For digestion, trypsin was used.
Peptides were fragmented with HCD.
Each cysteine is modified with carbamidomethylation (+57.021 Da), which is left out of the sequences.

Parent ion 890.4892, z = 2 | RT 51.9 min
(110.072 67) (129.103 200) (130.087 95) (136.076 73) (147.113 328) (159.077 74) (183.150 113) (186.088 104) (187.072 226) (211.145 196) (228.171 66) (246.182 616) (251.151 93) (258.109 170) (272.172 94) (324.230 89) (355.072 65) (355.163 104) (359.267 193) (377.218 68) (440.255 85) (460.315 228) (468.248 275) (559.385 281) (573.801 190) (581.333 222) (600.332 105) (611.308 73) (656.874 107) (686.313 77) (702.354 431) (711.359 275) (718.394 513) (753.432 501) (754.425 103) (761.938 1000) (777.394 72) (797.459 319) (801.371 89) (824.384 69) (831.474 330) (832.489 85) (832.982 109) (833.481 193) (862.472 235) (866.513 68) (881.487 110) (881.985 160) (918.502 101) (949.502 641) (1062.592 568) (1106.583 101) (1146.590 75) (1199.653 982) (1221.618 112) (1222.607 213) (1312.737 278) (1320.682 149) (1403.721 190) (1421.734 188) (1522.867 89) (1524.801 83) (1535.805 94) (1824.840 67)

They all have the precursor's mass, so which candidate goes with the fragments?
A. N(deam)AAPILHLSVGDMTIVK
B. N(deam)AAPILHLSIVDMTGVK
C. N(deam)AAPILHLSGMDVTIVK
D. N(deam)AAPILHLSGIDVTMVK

N(deam)AAPILHLSGMDVTIVK, labeled C. Ion matches (b and y): 26 for A, 21 for B, 29 for C and 22 for D.

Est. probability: 0.99
Identified fragments: immonium H 110.07; y1-H2O 129.10; y1-NH3 130.09; y1 147.11; a2 159.08; int(PI-CO) 183.15; b2 187.07; int(PI) 211.15; y2-H2O 228.17; y2 246.18; int(LH) 251.15; b3 258.11; int(PIL) 324.23; b4 355.16; y3 359.27; a5 440.26; y4 460.32; b5 468.25; y5 559.39; b6 581.33; y11++ 600.33; b12++ 611.31; y12++ 656.87; b14-H2O++ 702.35; b14++ 711.36; b7 718.39; y14-NH3++ 753.43; y14++ 761.94; y15++ 797.46; b8 831.47; y16++ 832.98; y16++ M+1 833.48; y8 862.47; precursor-H2O++ 881.49; precursor-NH3++ 881.99; b9 918.50; y9 949.50; y10 1062.59; b11 1106.58; y11 1199.65; y12 1312.74; b13 1320.68; b14-H2O 1403.72; b14 1421.73; y14 1522.87